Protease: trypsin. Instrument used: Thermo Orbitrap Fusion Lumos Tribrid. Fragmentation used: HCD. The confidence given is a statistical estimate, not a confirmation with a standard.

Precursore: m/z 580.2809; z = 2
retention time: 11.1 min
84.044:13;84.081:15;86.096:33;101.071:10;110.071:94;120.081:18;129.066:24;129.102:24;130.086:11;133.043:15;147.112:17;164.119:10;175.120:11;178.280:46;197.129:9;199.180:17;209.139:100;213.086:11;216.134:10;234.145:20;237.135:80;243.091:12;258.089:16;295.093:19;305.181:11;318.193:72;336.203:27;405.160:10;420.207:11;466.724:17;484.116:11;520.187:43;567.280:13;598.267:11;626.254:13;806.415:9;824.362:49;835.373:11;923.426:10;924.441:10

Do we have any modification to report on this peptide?
Yes, record carbamidomethylation on C5.

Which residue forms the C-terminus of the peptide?
Lysine (K).

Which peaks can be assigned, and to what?
84.081: Imm-K-NH3, 110.071: Imm-H, 120.081: Imm-F, 129.102: y1-H2O, 130.086: y1-NH3, 133.043: Imm-C(cam), 147.112: y1, 197.129: internal VP, 209.139: a2, 216.134: y2-H2O, 234.145: y2, 237.135: b2, 258.089: internal PC[Carbamidomethyl], 305.181: y3, 318.193: b3-H2O, 336.203: b3, 405.160: internal PC[Carbamidomethyl]F, 420.207: y4, 520.187: internal PC[Carbamidomethyl]FD, 567.280: y5, 824.362: y7, 923.426: y8

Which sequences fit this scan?
HVVPC[Carbamidomethyl]FDASK
Confidence: 0.99

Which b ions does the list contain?
b2 and b3.

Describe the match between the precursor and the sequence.
The error is -1.7 ppm, given a calculated m/z of 580.2819.

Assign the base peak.
For m/z 209.139, the assignment is a2: the first 2 residues (HV), charge 1+, minus CO.